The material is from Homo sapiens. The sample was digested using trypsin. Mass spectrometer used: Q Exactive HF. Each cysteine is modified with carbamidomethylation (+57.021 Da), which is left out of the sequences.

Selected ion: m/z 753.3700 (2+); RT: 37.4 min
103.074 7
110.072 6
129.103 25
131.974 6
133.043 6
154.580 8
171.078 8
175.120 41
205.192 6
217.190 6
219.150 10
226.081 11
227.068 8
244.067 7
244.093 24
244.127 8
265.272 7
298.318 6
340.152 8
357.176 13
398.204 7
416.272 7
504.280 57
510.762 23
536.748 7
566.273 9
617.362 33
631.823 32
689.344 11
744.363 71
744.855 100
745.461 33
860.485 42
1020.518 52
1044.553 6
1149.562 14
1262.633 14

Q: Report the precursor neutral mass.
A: 1504.725 Da, calculated as (m/z − 1.00728) × 2.

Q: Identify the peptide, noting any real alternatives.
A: QDLECDKISLER
Match probability: 99%
Next best: -

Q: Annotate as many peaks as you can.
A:
y1 +R: 175.12
y4 +SLE: 504.28
y5 +I: 617.36
y6 +K: 745.46
y7 +D: 860.49
y8 +C: 1020.52
y8 2+: 510.76
y9 +E: 1149.56
y10 +L: 1262.63
y10 2+: 631.82
y11 2+ +D: 689.34
b2 +QD: 244.09
b3 +L: 357.18
y9-H2O 2+: 566.27
b2-H2O: 226.08
b2-NH3: 227.07
b3-NH3: 340.15
precursor-H2O 2+: 744.36
precursor-NH3 2+: 744.86
imm. C(cam): 133.04